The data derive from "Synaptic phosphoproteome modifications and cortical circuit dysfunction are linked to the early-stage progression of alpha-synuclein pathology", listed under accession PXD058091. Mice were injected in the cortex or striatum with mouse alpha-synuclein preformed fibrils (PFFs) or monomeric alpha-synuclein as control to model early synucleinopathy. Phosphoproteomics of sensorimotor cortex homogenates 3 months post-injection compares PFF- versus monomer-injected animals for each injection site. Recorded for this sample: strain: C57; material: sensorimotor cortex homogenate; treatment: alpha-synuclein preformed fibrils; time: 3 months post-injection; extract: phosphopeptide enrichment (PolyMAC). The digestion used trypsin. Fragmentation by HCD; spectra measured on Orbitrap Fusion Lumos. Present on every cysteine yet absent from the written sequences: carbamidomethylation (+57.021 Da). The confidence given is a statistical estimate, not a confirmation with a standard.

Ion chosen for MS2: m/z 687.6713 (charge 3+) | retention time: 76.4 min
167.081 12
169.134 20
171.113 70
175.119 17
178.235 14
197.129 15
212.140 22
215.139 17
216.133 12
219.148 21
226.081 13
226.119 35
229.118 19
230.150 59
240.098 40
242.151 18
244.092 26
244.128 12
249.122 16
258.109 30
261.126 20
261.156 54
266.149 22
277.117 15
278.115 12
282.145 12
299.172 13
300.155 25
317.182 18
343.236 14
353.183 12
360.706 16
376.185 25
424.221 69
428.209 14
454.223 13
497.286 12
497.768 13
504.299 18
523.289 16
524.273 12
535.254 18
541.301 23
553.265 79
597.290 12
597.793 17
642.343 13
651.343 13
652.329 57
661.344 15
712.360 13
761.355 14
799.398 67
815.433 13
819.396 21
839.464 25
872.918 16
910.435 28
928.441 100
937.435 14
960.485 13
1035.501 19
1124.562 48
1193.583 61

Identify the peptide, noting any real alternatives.
GLEQLTKS[+79.9663]PVEFVEYNK 0.99

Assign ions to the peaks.
ion	m/z
y2	261.156
y3	424.221
y4	553.265
y5	652.329
y6	799.398
y7	928.441
y9	1124.562
b2	171.113
b3	300.155
b4	428.209
b5	541.301
b6	642.343
b8	937.435
b14^2	819.396
y2-NH3	244.128
y4-H2O	535.254
y7-H2O	910.435
y10-H3PO4	1193.583
y10-H3PO4^2	597.290
y11-H3PO4^2	661.344
y14-NH3^2	872.918
b3-H2O	282.145
b5-H2O	523.289
b5-NH3	524.273
b8-H3PO4	839.464
int. PV-CO	169.134
int. PV	197.129
int. TK-H2O	212.140
int. LT	215.139
int. VE	229.118
int. TK	230.150
int. EQ-H2O	240.098
int. QL	242.151
int. EF-CO	249.122
int. EQ	258.109
int. EF	277.117
int. YN	278.115
int. LTK	343.236
int. VEF	376.185
y10-H3PO4^2 iso1	597.793

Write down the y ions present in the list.
y2, y3, y4, y5, y6, y7 and y9.

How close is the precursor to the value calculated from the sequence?
The error is +2.6 ppm, given a calculated m/z of 687.6695.